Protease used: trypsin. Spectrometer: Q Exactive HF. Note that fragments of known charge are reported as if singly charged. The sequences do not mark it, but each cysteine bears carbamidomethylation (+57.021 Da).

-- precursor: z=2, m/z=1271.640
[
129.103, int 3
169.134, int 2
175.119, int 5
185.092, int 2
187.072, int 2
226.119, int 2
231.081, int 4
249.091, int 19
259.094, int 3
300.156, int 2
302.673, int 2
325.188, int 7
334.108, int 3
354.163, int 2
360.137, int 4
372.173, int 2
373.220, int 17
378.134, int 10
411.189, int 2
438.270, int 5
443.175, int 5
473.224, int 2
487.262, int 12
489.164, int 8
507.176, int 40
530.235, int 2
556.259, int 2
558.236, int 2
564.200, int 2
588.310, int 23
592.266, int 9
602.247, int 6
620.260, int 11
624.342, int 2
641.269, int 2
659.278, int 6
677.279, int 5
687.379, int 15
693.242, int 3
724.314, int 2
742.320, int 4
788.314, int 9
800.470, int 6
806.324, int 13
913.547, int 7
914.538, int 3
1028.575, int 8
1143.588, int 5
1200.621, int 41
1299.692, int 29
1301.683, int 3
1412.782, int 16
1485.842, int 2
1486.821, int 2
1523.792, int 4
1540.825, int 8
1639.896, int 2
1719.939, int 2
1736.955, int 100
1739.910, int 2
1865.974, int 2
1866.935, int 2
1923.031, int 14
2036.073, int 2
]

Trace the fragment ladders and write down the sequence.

At charge 2+, a precursor m/z of 1271.640 gives a neutral mass of 2541.265 Da.

y series read C-terminus first; origin at water plus a proton (19.018):
y1 175.119: +156.101 = R
y3 373.220: +198.101 = a mass that would fit P + T
y4 487.262: +114.042 = N
y5 588.310: +101.048 = T
y6 687.379: +99.069 = V
y7 800.470: +113.091 = L/I
y8 913.547: +113.077 = L/I
y9 1028.575: +115.028 = D
y11 1200.621: +172.046 = a mass that would fit D + G
y12 1299.692: +99.071 = V
y13 1412.782: +113.090 = L/I
y14 1540.825: +128.043 = Q
y15 1639.896: +99.071 = V
y16 1736.955: +97.059 = P
y? 1923.031: +186.076 = a mass that would fit W, or A + D, or E + G
From the last y ion to the whole peptide (MH+): 619.24 = a gap (residues unknown)

b ladder from the N-terminus, baseline proton = 1.007:
b2 249.091: +248.084 = a mass that would fit M(+15.99) + T
b3 378.134: +129.043 = E
b4 507.176: +129.042 = E
b5 620.260: +113.084 = L/I
b6 677.279: +57.019 = G
b7 806.324: +129.045 = E

From these steps alone: (248.084 Da)EELGEPVQLV(172.046 Da)DLLVTN(198.101 Da)R. Leu and Ile weigh the same, so both are written L.

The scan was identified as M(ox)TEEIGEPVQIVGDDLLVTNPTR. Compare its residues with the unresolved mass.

- M(ox)T: calculated 248.083, observed 248.084
- GD: calculated 172.048, observed 172.046
- PT: calculated 198.100, observed 198.101
Whole peptide: calculated 2541.263 Da, measured 2541.265.

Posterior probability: 99%
Annotation:
  175.12 y1
  373.22 y3
  487.26 y4
  588.31 y5
  687.38 y6
  800.47 y7
  913.55 y8
  1028.58 y9
  1200.62 y11
  1299.69 y12
  1412.78 y13
  1540.83 y14
  1639.90 y15
  1736.96 y16
  1923.03 y18
  249.09 b2
  378.13 b3
  507.18 b4
  620.26 b5
  677.28 b6
  806.32 b7
  1719.94 y16-17
  185.09 b2-64
  231.08 b2-18
  443.18 b4-64
  489.16 b4-18
  556.26 b5-64
  602.25 b5-18
  742.32 b7-64
  788.31 b7-18
  592.27 a5
  187.07 internal GE
  259.09 internal EE
  300.16 internal EIG
  325.19 internal PVQ
  438.27 internal PVQI
  473.22 internal TEEI